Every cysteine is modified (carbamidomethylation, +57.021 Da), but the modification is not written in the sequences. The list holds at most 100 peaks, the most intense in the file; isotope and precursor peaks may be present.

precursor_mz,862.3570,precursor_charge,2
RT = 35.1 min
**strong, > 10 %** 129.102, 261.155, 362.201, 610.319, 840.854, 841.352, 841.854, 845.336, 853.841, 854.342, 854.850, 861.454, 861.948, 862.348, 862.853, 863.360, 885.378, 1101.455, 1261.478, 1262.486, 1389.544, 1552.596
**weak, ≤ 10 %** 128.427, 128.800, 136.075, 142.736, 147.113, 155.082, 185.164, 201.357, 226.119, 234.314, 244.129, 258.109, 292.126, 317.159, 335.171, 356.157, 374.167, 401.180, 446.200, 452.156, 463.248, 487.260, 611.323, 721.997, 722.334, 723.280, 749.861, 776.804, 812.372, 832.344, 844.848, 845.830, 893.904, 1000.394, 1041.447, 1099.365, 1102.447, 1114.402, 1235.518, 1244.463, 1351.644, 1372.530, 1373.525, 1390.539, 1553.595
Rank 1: [Carbamyl]-KYQCTDCDFTTNK
Chance of being right: 99%
Modified residues: carbamylation on the N-terminus; Intensity explained: 50%; Cleavages seen: 10 of 12; Protein: Zinc finger protein 711 (ZNF711, Q9Y462); Position in protein: 413-425; Order not fixed by the main ion series: Q3-C4, C7-D8
Peak annotations:
y1-H2O: 129.102
immonium Y: 136.075
y1: 147.113
y2-NH3: 244.129
y2: 261.155
int(YQ): 292.126
b2-H2O: 317.159
b2: 335.171
y3: 362.201
b3-NH3: 446.200
int(YQC): 452.156
y4: 463.248
y5: 610.319
y5 isotope: 611.323
b11-H2O²⁺: 723.280
y12²⁺: 776.804
p-NH3²⁺: 853.841
p-NH3²⁺ isotope: 854.342
p-NH3²⁺ 2nd isotope: 854.850
y7: 885.378
y8: 1000.394
y9: 1101.455
b8: 1114.402
y10-NH3: 1244.463
b9: 1261.478
b9 isotope: 1262.486
y11-NH3: 1372.530
y11-NH3 isotope: 1373.525
y11: 1389.544
y11 isotope: 1390.539
y12: 1552.596
y12 isotope: 1553.595

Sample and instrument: The sample is from Homo sapiens. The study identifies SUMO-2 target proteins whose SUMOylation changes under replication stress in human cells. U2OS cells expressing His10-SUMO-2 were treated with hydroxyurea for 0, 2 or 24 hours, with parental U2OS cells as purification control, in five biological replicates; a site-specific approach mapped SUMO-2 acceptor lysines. Conditions of this sample: strain: U2OS; treatment: hydroxyurea; time: 2 h; extract: His10-SUMO-2 conjugate purification (denaturing). The peptides result from digestion with trypsin. Ion dissociation was performed by HCD.